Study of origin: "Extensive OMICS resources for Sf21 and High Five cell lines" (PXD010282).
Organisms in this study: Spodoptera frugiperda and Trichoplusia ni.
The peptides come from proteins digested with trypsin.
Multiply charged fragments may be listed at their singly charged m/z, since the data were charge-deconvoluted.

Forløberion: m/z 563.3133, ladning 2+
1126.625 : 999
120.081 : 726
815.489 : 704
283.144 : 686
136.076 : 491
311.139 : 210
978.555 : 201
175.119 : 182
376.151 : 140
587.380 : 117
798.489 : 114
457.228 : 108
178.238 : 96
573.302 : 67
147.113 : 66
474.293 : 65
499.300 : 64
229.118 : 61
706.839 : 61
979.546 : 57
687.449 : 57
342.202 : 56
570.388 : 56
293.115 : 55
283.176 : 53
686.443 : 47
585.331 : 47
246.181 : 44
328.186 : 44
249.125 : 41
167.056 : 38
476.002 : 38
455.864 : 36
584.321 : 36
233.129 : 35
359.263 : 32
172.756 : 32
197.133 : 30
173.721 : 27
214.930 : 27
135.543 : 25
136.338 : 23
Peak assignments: 120.081 immonium F | 136.076 immonium Y | 147.113 y1 | 229.118 int EV | 246.181 y2 | 283.144 a2 | 293.115 int YE | 311.139 b2 | 328.186 int VLD | 342.202 int EVL | 359.263 y3 | 457.228 int EVLD | 474.293 y4 | 587.380 y5 | 686.443 y6 | 815.489 y7 | 978.555 y8
Interpretation: FYEVLDLVK, probability 99%
Modified residues: none
Molecular formula: C55H84N10O15
Monoisotopic mass: 1124.6118 Da
Error: +0.3 ppm
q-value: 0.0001
Protein: DNA primase large subunit (LOC113501495, A0A7E5WDG2)
Location: 196-204
Stretches of unproven order: none